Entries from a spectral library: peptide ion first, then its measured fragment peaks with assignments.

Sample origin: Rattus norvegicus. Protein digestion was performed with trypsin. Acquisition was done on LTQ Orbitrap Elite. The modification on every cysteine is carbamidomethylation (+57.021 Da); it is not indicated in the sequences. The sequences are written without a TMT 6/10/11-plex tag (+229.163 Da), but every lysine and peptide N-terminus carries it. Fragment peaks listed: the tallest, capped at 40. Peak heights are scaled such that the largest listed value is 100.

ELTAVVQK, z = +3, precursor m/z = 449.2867
101.07 <4> = imm Q,
110.07 <9>,
116.07 <9>,
120.08 <4>,
171.15 <5>,
175.12 <5>,
228.13 <3> = VQ internal,
230.17 <29> = cleaved tag,
243.67 <6>,
244.16 <11> = y2-NH3++,
248.18 <6>,
278.17 <6>,
313.69 <4>,
331.22 <4> = a1,
359.21 <18> = b1,
363.02 <6>,
376.28 <58> = y1,
444.30 <5> = a2,
444.61 <6>,
445.77 <4>,
472.30 <19> = b2,
486.33 <5> = y2-H2O,
487.31 <28> = y2-NH3,
503.33 <4>,
504.33 <72> = y2,
529.32 <5>,
548.32 <3>,
555.33 <20> = b3-H2O,
573.34 <46> = b3,
585.35 <3>,
600.35 <6>,
603.40 <28> = y3,
616.39 <13> = a4,
626.37 <11> = b4-H2O,
643.38 <4>,
644.38 <100> = b4,
650.33 <5>,
668.34 <6>,
715.46 <7> = a5,
743.45 <33> = b5
Probability: 0.99